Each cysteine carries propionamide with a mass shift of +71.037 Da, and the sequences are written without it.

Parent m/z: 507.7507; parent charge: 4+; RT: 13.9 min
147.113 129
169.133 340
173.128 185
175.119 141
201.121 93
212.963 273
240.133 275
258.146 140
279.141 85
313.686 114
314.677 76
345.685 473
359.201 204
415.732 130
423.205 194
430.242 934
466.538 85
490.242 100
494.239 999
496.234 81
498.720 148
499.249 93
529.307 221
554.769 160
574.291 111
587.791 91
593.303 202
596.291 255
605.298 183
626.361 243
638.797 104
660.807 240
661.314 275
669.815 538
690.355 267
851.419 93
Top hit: EKTVQQHAGETEPVATM(ox)R (confidence 0.99)
Mods: oxidation on M17 | Formula: C83H138N26O31S | Precursor error: -0.3 ppm | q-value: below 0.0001 | Source protein: Hydroxyacylglutathione hydrolase, mitochondrial (HAGH, Q3B7M2) | Organism: Bos taurus | Observed mass: 2026.974 Da
Assignments:
173.13,internal-TV-CO
175.12,y1
201.12,internal-TV
240.13,b2-H2O
258.15,b2
313.69,y6-CH4SO++
345.69,y6++
359.20,y3-CH4SO
423.21,y3
430.24,y4-CH4SO
490.24,b9++
494.24,y4
529.31,y5-CH4SO
554.77,b10++
593.30,y5
596.29,b11-H2O++
605.30,b11++
626.36,y6-CH4SO
660.81,b12-H2O++
661.31,b12-NH3++
669.82,b12++
690.36,y6

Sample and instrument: The sample material stems from Bos taurus. The sample: strain: German Holstein; material: kidney cortex and medulla; medium: total mixed ration, 15% crude protein. Protease: trypsin. Run on Q Exactive HF.